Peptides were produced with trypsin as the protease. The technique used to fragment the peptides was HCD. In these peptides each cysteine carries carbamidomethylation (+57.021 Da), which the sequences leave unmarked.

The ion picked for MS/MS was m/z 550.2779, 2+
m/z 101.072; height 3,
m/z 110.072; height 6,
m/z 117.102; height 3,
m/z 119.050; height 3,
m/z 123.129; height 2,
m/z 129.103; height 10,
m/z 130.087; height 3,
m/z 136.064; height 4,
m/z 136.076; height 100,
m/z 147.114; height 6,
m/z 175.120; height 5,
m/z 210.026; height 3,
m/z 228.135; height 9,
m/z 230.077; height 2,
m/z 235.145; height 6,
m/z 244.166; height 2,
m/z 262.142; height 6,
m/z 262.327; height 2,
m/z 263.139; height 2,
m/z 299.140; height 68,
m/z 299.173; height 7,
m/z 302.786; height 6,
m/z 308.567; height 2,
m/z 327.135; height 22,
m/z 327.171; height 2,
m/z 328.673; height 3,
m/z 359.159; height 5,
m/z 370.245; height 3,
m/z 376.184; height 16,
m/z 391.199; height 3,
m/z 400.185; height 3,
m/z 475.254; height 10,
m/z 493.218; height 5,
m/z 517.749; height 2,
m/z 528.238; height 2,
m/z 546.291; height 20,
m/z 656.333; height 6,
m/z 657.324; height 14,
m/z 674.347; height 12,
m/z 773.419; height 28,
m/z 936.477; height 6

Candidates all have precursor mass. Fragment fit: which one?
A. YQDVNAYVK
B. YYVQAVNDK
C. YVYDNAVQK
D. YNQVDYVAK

YYVQAVNDK (B). b and y ion matches: 2 for A, 9 for B, 4 for C and 2 for D.

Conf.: 99%
Identified fragments:
ion	m/z
y1	147.114
y2	262.142
y3	376.184
y4	475.254
y5	546.291
y6	674.347
y7	773.419
y8	936.477
b2	327.135
y1-H2O	129.103
y1-NH3	130.087
y3-NH3	359.159
y6-H2O	656.333
y6-NH3	657.324
y6-H2O^2+	328.673
a2	299.140
internal VQ	228.135
internal ND	230.077
internal YV-CO	235.145
internal YV	263.139
internal VQA	299.173
internal YVQ	391.199
internal AVND	400.185
Imm-Q	101.072
Imm-Y	136.076